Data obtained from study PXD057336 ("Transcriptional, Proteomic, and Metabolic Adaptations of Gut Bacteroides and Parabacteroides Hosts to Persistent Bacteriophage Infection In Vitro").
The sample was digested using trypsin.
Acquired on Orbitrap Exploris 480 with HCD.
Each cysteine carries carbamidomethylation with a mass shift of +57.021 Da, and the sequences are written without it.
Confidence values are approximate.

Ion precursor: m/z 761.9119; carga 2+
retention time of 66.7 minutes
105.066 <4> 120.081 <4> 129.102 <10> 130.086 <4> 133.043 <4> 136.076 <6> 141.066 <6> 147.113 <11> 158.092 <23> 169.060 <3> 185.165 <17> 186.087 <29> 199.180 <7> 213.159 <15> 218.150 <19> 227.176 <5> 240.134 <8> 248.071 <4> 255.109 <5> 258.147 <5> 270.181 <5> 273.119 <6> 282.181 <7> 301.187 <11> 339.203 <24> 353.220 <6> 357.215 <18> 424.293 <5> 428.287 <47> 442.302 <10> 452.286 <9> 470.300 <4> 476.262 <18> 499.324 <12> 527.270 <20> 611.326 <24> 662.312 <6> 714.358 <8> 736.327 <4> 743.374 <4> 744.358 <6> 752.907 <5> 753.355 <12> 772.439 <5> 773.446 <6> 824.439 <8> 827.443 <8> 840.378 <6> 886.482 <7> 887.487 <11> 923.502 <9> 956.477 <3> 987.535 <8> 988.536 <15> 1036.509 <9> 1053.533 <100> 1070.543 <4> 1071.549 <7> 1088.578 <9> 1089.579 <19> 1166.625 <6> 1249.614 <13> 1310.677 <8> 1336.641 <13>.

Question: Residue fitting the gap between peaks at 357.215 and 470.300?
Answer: Delta = 113.085; match: leucine or isoleucine (L/I) (residue mass 113.084).

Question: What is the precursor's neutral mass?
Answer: Neutral mass = 2 × (m/z − 1.00728) = 1521.809 Da.

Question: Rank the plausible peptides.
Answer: VLGSIPELGNNQPGK
Certainty: 0.99

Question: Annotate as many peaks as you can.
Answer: 1053.533 [y10], 339.203 [b4-18], 527.270 [y10^2+], 357.215 [b4], 185.165 [a2], 213.159 [b2], 147.113 [y1], 301.187 [y3], 129.102 [y1-18], 442.302 [a5], 1036.509 [y10-17], 452.286 [b5-18], 714.358 [y7], 240.134 [int LGS-18], 1310.677 [y13], 827.443 [y8], 1166.625 [y11], 270.181 [b3], 752.907 [precursor-18^2+], 258.147 [int LGS], 130.086 [y1-17], 470.300 [b5], 956.477 [y9]

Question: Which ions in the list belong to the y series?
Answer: y1, y3, y7, y8, y9, y10, y11 and y13.

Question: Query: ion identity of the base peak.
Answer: m/z 1053.533 corresponds to y10, i.e. the last 10 residues (PELGNNQPGK), charge 1+.